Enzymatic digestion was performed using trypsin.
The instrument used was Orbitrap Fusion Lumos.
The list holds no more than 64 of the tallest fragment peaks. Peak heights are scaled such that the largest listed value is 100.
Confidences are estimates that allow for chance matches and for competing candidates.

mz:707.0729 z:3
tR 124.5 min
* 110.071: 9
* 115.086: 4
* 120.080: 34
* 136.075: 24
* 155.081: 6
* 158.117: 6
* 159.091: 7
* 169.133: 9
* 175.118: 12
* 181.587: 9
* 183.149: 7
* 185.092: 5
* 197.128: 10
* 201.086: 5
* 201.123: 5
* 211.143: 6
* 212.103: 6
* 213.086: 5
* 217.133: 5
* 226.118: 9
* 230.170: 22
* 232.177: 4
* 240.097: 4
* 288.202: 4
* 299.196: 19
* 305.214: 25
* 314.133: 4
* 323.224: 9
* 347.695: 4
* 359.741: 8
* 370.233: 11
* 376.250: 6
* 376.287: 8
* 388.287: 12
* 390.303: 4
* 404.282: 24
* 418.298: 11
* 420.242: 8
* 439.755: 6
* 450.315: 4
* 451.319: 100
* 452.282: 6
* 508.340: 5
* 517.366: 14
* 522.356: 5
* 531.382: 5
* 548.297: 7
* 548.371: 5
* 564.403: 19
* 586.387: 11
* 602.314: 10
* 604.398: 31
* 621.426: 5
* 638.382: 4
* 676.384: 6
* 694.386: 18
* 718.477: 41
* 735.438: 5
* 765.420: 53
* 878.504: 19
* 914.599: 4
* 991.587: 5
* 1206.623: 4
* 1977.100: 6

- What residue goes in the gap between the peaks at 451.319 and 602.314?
  The spacing of 150.995 matches cysteine (C) with trioxidation, whose residue mass is 150.994.

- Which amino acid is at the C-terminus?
  It is lysine (K).

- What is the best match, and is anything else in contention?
  [TMTpro]-FGANAILGVSLAVC[Trioxidation]K[TMTpro] (prob. 0.90)

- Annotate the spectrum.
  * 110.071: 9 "unassigned"
* 115.086: 4 "unassigned"
* 120.080: 34 "imm(F)"
* 136.075: 24 "unassigned"
* 155.081: 6 "unassigned"
* 158.117: 6 "unassigned"
* 159.091: 7 "unassigned"
* 169.133: 9 "unassigned"
* 175.118: 12 "unassigned"
* 181.587: 9 "unassigned"
* 183.149: 7 "unassigned"
* 185.092: 5 "unassigned"
* 197.128: 10 "unassigned"
* 201.086: 5 "unassigned"
* 201.123: 5 "unassigned"
* 211.143: 6 "unassigned"
* 212.103: 6 "unassigned"
* 213.086: 5 "unassigned"
* 217.133: 5 "unassigned"
* 226.118: 9 "unassigned"
* 230.170: 22 "unassigned"
* 232.177: 4 "unassigned"
* 240.097: 4 "unassigned"
* 288.202: 4 "unassigned"
* 299.196: 19 "unassigned"
* 305.214: 25 "tag ion"
* 314.133: 4 "unassigned"
* 323.224: 9 "unassigned"
* 347.695: 4 "unassigned"
* 359.741: 8 "unassigned"
* 370.233: 11 "unassigned"
* 376.250: 6 "unassigned"
* 376.287: 8 "unassigned"
* 388.287: 12 "unassigned"
* 390.303: 4 "unassigned"
* 404.282: 24 "unassigned"
* 418.298: 11 "unassigned"
* 420.242: 8 "unassigned"
* 439.755: 6 "unassigned"
* 450.315: 4 "unassigned"
* 451.319: 100 "y1"
* 452.282: 6 "b1"
* 508.340: 5 "unassigned"
* 517.366: 14 "unassigned"
* 522.356: 5 "unassigned"
* 531.382: 5 "unassigned"
* 548.297: 7 "unassigned"
* 548.371: 5 "unassigned"
* 564.403: 19 "unassigned"
* 586.387: 11 "unassigned"
* 602.314: 10 "y2"
* 604.398: 31 "unassigned"
* 621.426: 5 "unassigned"
* 638.382: 4 "unassigned"
* 676.384: 6 "unassigned"
* 694.386: 18 "b4"
* 718.477: 41 "unassigned"
* 735.438: 5 "unassigned"
* 765.420: 53 "b5"
* 878.504: 19 "b6"
* 914.599: 4 "unassigned"
* 991.587: 5 "b7"
* 1206.623: 4 "unassigned"
* 1977.100: 6 "unassigned"

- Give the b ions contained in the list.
  b1, b4, b5, b6 and b7.

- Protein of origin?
  Gamma-enolase (Eno2, P17183), residues 106 to 120; it is shared, with other genes numbering 3.

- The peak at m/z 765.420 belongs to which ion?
  Peak at m/z 765.420, assigned b5: the first 5 residues (FGANA), charge 1+.